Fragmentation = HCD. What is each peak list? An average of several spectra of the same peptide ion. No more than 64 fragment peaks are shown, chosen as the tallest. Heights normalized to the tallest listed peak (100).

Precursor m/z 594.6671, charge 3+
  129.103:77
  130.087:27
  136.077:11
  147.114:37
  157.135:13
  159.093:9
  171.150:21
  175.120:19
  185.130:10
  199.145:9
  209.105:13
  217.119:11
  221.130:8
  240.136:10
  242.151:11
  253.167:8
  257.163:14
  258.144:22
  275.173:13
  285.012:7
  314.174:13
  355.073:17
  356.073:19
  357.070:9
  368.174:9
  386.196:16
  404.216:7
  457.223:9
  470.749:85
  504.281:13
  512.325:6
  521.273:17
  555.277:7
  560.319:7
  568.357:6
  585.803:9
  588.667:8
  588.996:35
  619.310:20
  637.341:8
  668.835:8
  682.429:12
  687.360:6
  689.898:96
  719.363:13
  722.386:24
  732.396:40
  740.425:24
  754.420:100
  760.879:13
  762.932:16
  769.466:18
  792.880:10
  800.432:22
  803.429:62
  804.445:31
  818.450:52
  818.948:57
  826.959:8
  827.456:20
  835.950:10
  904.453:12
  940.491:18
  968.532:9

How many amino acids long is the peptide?
Its length is 15 residues.

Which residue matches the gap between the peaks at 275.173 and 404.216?
A difference of 129.043 is observed; it matches glutamate (E), residue mass 129.043.

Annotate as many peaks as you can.
129.103 is y1-H2O+, 130.087 is y1-NH3+, 147.114 is y1+, 253.167 is b2-NH3+, 257.163 is y2-H2O+, 258.144 is y2-NH3+, 275.173 is y2+, 404.216 is y3+, 512.325 is b4+, 568.357 is b10++, 588.667 is parent-H2O+++, 588.996 is parent-NH3+++, 682.429 is b6+, 689.898 is b12++, 754.420 is b13++, 769.466 is b7+, 818.450 is b14++, 818.948 is b14++ isotope

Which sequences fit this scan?
* LRELLGSPLRQDEQK, probability 0.99